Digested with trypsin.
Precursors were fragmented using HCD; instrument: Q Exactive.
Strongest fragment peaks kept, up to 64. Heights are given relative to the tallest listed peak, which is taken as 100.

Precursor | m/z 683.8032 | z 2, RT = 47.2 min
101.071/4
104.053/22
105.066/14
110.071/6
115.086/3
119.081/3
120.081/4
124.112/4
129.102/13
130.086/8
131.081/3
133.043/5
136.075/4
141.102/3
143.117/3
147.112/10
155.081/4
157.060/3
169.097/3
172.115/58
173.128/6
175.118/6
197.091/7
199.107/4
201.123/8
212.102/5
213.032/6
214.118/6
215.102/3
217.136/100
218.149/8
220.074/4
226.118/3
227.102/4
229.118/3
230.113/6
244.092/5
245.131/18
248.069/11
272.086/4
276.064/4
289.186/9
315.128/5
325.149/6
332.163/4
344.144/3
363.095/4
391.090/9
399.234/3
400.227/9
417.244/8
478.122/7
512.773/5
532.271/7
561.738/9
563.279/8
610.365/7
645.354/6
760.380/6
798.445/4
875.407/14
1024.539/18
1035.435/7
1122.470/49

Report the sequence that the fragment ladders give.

The 2+ precursor at m/z 683.8032 corresponds to a neutral mass of 1365.592 Da.

For the y series, read from the C-terminus and start from water plus a proton (19.018):
y1 147.112: +128.094 = K
y2 218.149: +71.037 = A
y3 289.186: +71.037 = A
y4 417.244: +128.058 = Q
y5 532.271: +115.027 = D
y6 645.354: +113.083 = L/I
y7 760.380: +115.026 = D
y8 875.407: +115.027 = D
y9 1035.435: +160.028 = C(+57.02)
y10 1122.470: +87.035 = S
Step from the last y ion to MH+: 244.13 = possibly F + P, or L/I + M (order not shown)

b series read N-terminus first; origin at a proton (1.007):
b2 245.131: +244.124 = possibly F + P, or L/I + M (order not shown)
b3 332.163: +87.032 = S

Putting the steps together: (244.124 Da)SC(cam)DDLDQAAK. This is not a full sequence. L = Leu or Ile.

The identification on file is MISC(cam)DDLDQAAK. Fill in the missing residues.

244.124 Da is MI, whose residues add up to 244.125.
Its calculated mass is 1365.590 Da, and the precursor gives 1365.592.

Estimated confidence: 0.99
Assigned peaks: 217.136 [a2] | 1122.470 [y10] | 104.053 [Imm-M] | 245.131 [b2] | 875.407 [y8] | 129.102 [y1-H2O] | 248.069 [internal SC(cam)] | 147.112 [y1] | 391.090 [internal C(cam)DD] | 289.186 [y3] | 561.738 [y10^2] | 130.086 [y1-NH3] | 218.149 [y2] | 201.123 [y2-NH3] | 417.244 [y4] | 532.271 [y5] | 1035.435 [y9] | 478.122 [internal SC(cam)DD] | 760.380 [y7] | 645.354 [y6] | 244.092 [internal DQ] | 315.128 [internal DQA] | 133.043 [Imm-C(cam)] | 363.095 [internal SC(cam)D] | 101.071 [Imm-Q] | 276.064 [internal C(cam)D] | 332.163 [b3] | 220.074 [internal SC(cam)-CO] | 229.118 [internal DL] | 344.144 [internal DDL] | 399.234 [y4-H2O]